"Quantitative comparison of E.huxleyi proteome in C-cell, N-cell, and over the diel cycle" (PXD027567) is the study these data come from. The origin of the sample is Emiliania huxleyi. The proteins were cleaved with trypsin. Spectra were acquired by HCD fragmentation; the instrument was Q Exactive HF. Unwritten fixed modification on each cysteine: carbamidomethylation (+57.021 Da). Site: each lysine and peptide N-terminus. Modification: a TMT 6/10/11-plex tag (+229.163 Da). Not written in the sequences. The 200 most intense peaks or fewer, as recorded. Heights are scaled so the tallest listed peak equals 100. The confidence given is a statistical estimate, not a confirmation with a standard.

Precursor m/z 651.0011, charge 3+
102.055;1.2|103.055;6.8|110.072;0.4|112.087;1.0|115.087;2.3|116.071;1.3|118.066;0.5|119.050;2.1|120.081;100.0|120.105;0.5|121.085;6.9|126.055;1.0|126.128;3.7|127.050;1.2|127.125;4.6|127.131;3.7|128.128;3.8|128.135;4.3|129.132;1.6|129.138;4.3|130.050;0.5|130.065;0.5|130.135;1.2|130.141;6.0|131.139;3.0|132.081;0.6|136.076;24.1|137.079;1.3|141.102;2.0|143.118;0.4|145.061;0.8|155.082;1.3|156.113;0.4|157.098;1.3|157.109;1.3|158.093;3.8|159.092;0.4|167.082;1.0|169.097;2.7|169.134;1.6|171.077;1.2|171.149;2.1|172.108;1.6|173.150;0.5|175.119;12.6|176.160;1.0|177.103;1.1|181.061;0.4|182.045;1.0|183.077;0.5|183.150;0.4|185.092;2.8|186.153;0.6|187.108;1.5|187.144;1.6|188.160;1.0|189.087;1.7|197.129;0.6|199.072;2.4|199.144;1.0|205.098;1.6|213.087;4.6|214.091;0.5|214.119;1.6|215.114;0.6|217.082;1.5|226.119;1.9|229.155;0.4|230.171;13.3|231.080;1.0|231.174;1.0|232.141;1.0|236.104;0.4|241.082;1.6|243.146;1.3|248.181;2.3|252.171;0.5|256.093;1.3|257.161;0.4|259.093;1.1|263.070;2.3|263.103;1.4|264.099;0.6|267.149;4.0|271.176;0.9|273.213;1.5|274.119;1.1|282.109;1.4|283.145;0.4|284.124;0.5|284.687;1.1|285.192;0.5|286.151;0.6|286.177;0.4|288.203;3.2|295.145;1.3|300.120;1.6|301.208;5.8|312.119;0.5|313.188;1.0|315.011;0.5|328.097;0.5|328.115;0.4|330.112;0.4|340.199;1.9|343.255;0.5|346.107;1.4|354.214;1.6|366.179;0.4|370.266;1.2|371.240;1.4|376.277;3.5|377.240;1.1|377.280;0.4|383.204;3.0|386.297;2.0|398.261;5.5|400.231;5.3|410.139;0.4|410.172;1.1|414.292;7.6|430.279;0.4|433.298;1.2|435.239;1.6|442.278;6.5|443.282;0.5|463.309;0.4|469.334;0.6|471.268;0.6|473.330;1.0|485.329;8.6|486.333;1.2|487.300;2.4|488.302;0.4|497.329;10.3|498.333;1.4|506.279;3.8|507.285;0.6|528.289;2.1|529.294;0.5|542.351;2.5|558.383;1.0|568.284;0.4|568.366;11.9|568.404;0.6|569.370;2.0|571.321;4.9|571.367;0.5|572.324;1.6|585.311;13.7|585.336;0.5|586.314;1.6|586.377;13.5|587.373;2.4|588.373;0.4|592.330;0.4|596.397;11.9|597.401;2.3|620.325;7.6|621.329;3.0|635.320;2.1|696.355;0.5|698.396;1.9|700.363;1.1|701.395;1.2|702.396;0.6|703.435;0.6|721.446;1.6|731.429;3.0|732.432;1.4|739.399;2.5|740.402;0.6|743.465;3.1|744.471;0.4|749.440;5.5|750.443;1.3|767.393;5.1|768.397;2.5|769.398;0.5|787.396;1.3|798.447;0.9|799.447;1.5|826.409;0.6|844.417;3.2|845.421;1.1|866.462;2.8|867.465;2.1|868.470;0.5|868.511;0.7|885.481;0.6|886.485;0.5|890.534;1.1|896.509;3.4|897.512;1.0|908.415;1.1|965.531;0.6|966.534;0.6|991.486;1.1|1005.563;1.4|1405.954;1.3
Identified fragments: immonium E at 102.055; immonium R-NH3 at 112.087; immonium F at 120.081; immonium F isotope at 121.085; tag reporter at 126.128; internal-GS-H2O at 127.050; tag reporter at 127.125; tag reporter at 127.131; tag reporter at 128.128; tag reporter at 128.135; tag reporter at 129.132; tag reporter at 129.138; tag reporter at 130.135; tag reporter at 130.141; tag reporter at 131.139; immonium Y at 136.076; immonium Y isotope at 137.079; internal-GS at 145.061; y1-H2O at 157.109; y1-NH3 at 158.093; y1 at 175.119; internal-FG-CO at 177.103; internal-SE-CO at 189.087; internal-SE-H2O at 199.072; internal-FG at 205.098; internal-SE at 217.082; intact tag at 230.171; intact tag isotope at 231.174; internal-EE-H2O at 241.082; internal-EE at 259.093; internal-FF-CO at 267.149; y2-NH3 at 271.176; a1 at 273.213; internal-LAT at 286.177; y2 at 288.203; internal-FF at 295.145; b1 at 301.208; y3-CH4SO at 371.240; a2 at 386.297; b2 at 414.292; y3 at 435.239; y4-CH4SO at 442.278; y4-CH4SO isotope at 443.282; b3 at 485.329; b3 isotope at 486.333; y4 at 506.279; y4 isotope at 507.285; a4 at 558.383; b4-H2O at 568.366; b4-H2O isotope at 569.370; y5-CH4SO at 571.321; y5-CH4SO isotope at 572.324; b4 at 586.377; y5 at 635.320; y6-CH4SO at 700.363; a5 at 721.446; b5-H2O at 731.429; b5-H2O isotope at 732.432; b5 at 749.440; b5 isotope at 750.443; y7-CH4SO at 787.396; y8-CH4SO at 844.417; y8-CH4SO isotope at 845.421; a6 at 868.511; b6 at 896.509; b6 isotope at 897.512; y8 at 908.415; y9-CH4SO at 991.486
Suggested sequence: ALATYFFGSEEAM(ox)IR (secure)
Calculated mass: 1949.9760 Da
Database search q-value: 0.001
Observed mass: 1949.981 Da